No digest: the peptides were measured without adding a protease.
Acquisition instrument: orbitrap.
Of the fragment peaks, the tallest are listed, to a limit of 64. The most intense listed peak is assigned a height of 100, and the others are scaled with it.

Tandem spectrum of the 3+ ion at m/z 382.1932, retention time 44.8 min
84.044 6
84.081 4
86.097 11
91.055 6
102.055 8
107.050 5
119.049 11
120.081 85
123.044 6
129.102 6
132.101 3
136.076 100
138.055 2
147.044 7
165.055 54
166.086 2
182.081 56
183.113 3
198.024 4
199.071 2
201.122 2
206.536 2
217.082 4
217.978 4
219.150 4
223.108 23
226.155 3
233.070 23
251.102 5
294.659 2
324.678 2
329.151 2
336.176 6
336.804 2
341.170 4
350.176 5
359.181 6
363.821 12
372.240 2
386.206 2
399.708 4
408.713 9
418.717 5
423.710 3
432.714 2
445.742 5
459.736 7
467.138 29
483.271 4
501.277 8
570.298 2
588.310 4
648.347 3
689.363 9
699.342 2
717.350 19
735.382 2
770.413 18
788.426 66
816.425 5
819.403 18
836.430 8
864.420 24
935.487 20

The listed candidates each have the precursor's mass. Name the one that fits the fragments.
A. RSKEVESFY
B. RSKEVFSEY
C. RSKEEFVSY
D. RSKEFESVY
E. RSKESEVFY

E, sequence RSKESEVFY.

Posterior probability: 99%
Marked peaks:
182.08  y1
329.15  y2
372.24  b3
501.28  b4
588.31  b5
294.66  b5^2
717.35  b6
359.18  b6^2
816.43  b7
408.71  b7^2
483.27  b4-H2O
570.30  b5-H2O
699.34  b6-H2O
350.18  b6-H2O^2
399.71  b7-H2O^2
689.36  a6
788.43  a7
199.07  int(ES-H2O)
217.08  int(ES)
84.04  immonium E-H2O
84.08  immonium K-NH3
102.06  immonium E
120.08  immonium F
136.08  immonium Y